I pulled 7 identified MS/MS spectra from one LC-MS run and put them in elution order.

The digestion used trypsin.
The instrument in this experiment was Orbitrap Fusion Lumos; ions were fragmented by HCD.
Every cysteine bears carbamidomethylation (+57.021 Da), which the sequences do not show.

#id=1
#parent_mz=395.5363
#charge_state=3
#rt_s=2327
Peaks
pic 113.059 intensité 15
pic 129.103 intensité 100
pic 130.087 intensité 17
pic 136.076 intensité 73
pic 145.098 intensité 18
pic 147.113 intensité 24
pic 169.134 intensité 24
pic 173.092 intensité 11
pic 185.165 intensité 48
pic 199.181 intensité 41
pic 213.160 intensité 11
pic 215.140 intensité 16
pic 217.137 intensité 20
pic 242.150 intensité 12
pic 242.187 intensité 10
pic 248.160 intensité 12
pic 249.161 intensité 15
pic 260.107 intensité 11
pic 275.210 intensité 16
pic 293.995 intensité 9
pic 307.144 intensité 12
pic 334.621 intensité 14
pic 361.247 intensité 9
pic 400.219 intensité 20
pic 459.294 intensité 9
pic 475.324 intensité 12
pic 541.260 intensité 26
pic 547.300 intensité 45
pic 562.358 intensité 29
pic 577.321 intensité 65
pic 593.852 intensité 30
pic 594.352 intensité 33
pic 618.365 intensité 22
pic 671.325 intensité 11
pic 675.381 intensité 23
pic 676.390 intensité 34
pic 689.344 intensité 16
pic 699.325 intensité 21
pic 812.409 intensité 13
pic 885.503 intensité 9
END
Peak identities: y1-H2O 129.10, y1-NH3 130.09, y1 147.11, a2 217.14, y2 307.14, y4 541.26, y6 699.33, y7 812.41
What it could be:
#1 IMQLSAPHCK, probability 90%
Precursor neutral mass: 1183.587 Da

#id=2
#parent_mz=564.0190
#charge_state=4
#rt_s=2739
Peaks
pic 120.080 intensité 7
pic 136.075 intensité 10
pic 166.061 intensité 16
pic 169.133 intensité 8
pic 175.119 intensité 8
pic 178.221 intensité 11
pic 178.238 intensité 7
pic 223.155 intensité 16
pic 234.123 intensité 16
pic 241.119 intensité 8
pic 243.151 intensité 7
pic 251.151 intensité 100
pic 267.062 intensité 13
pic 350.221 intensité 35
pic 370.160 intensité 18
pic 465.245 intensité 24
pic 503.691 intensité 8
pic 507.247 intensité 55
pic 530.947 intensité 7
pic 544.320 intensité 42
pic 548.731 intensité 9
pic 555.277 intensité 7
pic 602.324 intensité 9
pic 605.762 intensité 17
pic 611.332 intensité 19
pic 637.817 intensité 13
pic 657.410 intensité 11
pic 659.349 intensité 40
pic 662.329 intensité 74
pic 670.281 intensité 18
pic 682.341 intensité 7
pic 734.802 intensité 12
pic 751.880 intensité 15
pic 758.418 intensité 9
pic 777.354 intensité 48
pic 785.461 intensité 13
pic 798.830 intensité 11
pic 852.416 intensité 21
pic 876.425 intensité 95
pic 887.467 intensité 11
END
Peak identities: Y immonium 136.08, y1 175.12, a2 223.16, b2 251.15, y5 544.32, b9++ 548.73, b10++ 605.76, y6 657.41, b11++ 670.28, b12++ 734.80, y7 785.46, b13++ 798.83
What it could be:
#1 HIDCAHAYQNEEQIGQAIR, probability 90%
Precursor neutral mass: 2252.047 Da
Probable co-eluting peptide: LHVDPENFR, 2+, precursor 563.79. Ions: b3 350.22, b4 465.25, y5 662.33, y6 777.35, y7 876.43

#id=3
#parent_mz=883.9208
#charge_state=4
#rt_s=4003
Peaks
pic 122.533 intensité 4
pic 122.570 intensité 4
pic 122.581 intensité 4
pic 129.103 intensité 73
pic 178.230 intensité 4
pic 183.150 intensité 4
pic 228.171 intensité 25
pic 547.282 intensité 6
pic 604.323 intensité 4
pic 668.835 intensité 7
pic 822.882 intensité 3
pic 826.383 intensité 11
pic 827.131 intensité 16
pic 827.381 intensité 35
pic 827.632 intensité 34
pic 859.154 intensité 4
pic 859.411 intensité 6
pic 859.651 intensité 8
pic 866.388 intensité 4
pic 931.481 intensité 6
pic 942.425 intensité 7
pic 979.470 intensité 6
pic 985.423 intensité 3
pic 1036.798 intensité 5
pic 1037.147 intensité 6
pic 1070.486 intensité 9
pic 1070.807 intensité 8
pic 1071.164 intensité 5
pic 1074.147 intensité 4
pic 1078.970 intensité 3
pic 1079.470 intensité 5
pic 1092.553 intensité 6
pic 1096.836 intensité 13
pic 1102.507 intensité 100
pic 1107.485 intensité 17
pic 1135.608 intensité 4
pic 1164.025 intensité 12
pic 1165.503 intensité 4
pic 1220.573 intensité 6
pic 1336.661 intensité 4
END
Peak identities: y2-H2O++ 122.57, y1-H2O 129.10, b2 228.17, b10++ 547.28, y12++ 668.84, y6 826.38, y31++++ 827.13, y31++++ M+1 827.38, y31++++ M+2 827.63, y32++++ 859.15, y32++++ M+1 859.41, y17++ 942.43, y20++ 1078.97, y20++ M+1 1079.47, y31+++ 1102.51, y21++ 1107.49, y22++ 1164.03, y23++ 1220.57, y12 1336.66
What it could be:
#1 VKPTELCAGHLIGGTDSCQGDSGGPLVCFEKDK, probability 90%
Precursor neutral mass: 3531.654 Da

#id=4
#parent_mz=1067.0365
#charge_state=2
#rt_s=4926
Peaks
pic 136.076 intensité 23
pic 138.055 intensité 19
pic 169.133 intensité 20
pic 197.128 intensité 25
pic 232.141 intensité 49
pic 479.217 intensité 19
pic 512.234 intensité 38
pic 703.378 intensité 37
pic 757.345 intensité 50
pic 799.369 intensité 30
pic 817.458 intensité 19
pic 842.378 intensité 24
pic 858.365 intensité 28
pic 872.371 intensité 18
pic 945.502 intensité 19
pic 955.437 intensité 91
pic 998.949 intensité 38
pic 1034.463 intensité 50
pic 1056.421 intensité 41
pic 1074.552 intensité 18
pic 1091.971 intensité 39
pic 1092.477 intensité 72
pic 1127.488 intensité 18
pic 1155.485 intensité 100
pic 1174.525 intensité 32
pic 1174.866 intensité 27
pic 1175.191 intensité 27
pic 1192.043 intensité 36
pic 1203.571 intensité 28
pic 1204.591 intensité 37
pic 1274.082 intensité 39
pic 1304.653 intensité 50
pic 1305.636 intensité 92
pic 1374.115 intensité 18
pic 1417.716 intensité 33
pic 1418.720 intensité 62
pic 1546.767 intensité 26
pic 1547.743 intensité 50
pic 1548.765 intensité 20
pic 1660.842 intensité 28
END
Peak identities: y7 703.38, y9 945.50, y10 1074.55, y11 1203.57, y12 1304.65, y13 1417.72, y14 1546.77
What it could be:
#1 VESSALELTEEELGTAEAVR, probability 90%
Precursor neutral mass: 2132.058 Da

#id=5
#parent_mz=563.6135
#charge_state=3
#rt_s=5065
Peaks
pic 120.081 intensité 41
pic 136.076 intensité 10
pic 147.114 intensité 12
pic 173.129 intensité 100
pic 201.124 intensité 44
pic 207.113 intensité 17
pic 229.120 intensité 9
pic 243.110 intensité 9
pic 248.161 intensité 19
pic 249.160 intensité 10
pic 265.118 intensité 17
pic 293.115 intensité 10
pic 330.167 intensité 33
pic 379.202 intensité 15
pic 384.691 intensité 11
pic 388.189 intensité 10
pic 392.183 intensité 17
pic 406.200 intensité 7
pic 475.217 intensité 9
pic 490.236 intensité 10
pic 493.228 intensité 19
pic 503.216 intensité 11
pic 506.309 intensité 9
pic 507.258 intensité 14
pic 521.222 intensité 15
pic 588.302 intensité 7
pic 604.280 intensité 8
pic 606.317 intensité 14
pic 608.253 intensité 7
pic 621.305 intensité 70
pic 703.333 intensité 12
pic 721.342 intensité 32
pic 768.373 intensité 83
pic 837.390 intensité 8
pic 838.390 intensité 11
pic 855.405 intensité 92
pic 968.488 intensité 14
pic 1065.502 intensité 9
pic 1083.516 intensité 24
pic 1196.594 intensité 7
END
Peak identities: F immonium 120.08, Y immonium 136.08, y1 147.11, a2 173.13, b2 201.12, LD internal 229.12, NQ internal 243.11, y2 248.16, EY-CO internal 265.12, EY internal 293.12, b3 330.17, y3 379.20, y6++ 384.69, LEY-H2O internal 388.19, YLD internal 392.18, LEY internal 406.20, b4-H2O 475.22, y4-NH3 490.24, b4 493.23, y4 507.26, EYLD internal 521.22, b5-H2O 588.30, y5-NH3 604.28, b5 606.32, y5 621.31, b6-H2O 703.33, b6 721.34, y6 768.37, y7-H2O 837.39, y7 855.41, y8 968.49, y9-H2O 1065.50, y9 1083.52, y10 1196.59
What it could be:
#1 SLEYLDLSFNQMTK, probability 99%
Precursor neutral mass: 1687.819 Da

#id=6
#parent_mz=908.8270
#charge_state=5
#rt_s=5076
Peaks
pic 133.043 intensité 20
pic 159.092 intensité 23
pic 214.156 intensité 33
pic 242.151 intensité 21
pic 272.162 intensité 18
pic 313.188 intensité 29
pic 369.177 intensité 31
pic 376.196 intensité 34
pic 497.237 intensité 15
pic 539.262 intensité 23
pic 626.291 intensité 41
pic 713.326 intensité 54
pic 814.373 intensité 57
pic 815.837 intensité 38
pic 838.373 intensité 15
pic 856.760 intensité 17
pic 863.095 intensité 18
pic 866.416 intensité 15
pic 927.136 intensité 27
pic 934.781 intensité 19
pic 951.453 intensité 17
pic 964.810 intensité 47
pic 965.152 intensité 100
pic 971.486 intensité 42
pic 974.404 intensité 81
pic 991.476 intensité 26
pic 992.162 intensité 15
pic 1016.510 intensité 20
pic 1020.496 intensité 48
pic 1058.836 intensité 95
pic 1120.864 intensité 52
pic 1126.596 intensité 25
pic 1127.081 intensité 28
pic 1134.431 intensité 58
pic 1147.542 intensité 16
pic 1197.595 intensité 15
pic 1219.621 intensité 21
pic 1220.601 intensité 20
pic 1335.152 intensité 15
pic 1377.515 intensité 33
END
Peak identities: C(cam) immonium 133.04, a2 214.16, b2 242.15, b3 313.19, PGVD internal 369.18, y3 376.20, PGVDQ internal 497.24, y4 539.26, y5 626.29, y6 713.33, y7 814.37, y14++ 815.84, y8 974.40, y9 1134.43, y11 1377.52
What it could be:
#1 QLACGEGVADLIIGHLCIRHEENPINPGVDQCCTSSYSNR, probability 90%
Precursor neutral mass: 4539.099 Da

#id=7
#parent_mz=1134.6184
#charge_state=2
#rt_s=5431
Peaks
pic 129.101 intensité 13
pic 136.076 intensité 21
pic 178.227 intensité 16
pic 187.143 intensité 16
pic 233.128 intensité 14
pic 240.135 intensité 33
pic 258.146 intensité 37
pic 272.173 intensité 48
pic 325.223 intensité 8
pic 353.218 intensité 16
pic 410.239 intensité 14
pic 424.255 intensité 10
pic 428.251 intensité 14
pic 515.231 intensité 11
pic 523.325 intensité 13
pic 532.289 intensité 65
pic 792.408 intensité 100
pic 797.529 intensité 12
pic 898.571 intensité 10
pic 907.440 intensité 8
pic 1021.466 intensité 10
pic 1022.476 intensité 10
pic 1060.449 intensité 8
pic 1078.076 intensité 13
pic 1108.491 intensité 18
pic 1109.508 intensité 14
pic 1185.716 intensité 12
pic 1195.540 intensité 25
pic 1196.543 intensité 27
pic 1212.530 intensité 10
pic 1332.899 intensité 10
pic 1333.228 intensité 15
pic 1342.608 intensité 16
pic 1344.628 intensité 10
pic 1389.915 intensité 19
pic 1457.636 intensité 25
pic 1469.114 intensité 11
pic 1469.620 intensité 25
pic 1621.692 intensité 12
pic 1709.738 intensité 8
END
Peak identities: b5 515.23, y7 797.53, y8 898.57, y20++ 1078.08, y11 1185.72
What it could be:
#1 IPSGCPEQTLSSLTPVVILTR, probability 90%
Precursor neutral mass: 2267.222 Da